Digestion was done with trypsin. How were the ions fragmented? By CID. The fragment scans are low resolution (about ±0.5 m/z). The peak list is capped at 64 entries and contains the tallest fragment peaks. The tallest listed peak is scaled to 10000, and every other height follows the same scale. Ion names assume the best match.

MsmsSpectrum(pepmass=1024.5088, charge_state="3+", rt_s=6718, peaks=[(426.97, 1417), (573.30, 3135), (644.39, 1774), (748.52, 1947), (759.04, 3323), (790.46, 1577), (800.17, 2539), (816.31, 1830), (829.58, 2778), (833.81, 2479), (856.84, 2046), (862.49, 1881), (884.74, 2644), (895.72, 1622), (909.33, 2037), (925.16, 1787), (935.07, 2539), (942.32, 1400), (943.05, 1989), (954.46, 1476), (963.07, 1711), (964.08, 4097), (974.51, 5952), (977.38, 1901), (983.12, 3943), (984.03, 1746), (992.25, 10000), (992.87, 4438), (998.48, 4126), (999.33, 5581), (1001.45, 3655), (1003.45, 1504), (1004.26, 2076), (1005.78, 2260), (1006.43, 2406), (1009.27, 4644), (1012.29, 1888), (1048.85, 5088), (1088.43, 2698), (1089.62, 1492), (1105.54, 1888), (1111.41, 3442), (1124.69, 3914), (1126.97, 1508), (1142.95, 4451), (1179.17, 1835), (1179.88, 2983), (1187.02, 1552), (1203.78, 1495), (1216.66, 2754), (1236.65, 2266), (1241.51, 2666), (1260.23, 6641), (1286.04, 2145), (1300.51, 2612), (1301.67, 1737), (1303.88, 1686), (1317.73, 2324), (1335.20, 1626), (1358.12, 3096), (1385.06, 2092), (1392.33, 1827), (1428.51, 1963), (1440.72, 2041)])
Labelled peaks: 573.30 is y(7), 644.39 is y(8) +A, 856.84 is y(18)^2+, 964.08 is y(20)^2+ +DV, 992.25 is y(21)^2+ +G, 1048.85 is y(22)^2+ +L, 1105.54 is y(23)^2+ +L, 1300.51 is y(26)^2+ +QFD, 1358.12 is y(27)^2+ +N, 862.49 is b(7), 1088.43 is b(9) +LL, 1179.17 is b(21)^2+, 1286.04 is b(24)^2+ +AAA, 1392.33 is b(27)^2+ +AAA, 790.46 is y(17)-H2O^2+, 1236.65 is y(25)^2+ or y(14)-NH3, 1089.62 is b(9) isotope
Candidate sequences:
  [+42.0106]-TTLNQFDLLGDVDNDDPSQLLAAAAAAAAK (prob. 90%)
PTMs: acetylation on the N-terminus
Molecular formula: C132H211N35O49
Calculated mass: 3070.5095 Da
Mass error: -1.6 ppm
Matched intensity: 28%
Observed mass: 3070.505 Da
Order not shown by the fragments: T1-L3, Q5-D7, D11-V12, D13-L21, A28-K30